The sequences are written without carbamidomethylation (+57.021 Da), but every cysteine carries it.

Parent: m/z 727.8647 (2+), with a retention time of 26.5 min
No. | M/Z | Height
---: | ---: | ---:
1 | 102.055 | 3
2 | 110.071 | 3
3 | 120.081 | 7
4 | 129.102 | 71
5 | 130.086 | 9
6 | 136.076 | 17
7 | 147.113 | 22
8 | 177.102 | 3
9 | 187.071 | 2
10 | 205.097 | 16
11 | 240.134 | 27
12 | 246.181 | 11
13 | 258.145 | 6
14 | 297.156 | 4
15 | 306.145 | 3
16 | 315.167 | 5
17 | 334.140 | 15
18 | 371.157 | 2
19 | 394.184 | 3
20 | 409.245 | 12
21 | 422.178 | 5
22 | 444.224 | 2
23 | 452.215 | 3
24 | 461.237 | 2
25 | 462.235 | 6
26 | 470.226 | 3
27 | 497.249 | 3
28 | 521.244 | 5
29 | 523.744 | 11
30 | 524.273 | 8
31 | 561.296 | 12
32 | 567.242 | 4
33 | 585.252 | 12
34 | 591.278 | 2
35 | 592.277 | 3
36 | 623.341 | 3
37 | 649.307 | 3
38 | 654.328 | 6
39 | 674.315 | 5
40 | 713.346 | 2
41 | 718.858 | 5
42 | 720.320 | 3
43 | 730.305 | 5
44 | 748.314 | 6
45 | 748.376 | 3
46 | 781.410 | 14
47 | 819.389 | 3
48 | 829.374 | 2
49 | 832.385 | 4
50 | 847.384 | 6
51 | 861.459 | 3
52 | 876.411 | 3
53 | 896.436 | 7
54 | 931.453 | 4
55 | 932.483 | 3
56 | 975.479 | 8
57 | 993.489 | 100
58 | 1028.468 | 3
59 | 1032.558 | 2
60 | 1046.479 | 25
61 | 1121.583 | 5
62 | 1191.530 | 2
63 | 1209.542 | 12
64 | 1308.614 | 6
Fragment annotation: [(102.055, "immonium E"), (120.081, "immonium F"), (129.102, "y1-H2O"), (130.086, "y1-NH3"), (136.076, "immonium Y"), (147.113, "y1"), (177.102, "a2"), (187.071, "int GE"), (205.097, "b2"), (240.134, "int EK-H2O"), (246.181, "y2"), (258.145, "int EK"), (297.156, "int GEK-H2O"), (306.145, "a3"), (315.167, "int GEK"), (334.140, "b3"), (371.157, "int PDGT"), (409.245, "y3"), (444.224, "b4-H2O"), (462.235, "b4"), (470.226, "int EKPD"), (497.249, "y9++"), (523.744, "b10++"), (524.273, "y4"), (561.296, "y10++"), (585.252, "int PDGTVD"), (623.341, "y5"), (654.328, "y12++"), (674.315, "b6"), (718.858, "parent-H2O++"), (781.410, "y7"), (832.385, "b8"), (896.436, "y8"), (931.453, "b9"), (975.479, "y9-H2O"), (993.489, "y9"), (1028.468, "b10-H2O"), (1046.479, "b10"), (1121.583, "y10"), (1191.530, "b11-H2O"), (1209.542, "b11"), (1308.614, "b12")]
Interpretation: FGEKPDGTVDYVK
Match confidence: confident
Formula: C66H99N15O22; Precursor mass error: +4.1 ppm; Bonds covered: 11 of 12; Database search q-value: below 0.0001; Precursor neutral mass: 1453.715 Da; Order not shown by the fragments: G7-T8

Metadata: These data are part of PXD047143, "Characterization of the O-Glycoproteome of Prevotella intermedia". Sample: Prevotella intermedia ATCC 25611 = DSM 20706. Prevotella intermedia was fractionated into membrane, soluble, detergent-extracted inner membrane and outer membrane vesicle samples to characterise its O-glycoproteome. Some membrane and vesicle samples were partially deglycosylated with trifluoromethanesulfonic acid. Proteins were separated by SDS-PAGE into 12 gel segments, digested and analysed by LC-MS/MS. Sample details: strain: ATCC 25611. Digestion protease: trypsin. Acquisition instrument: Orbitrap Fusion Lumos.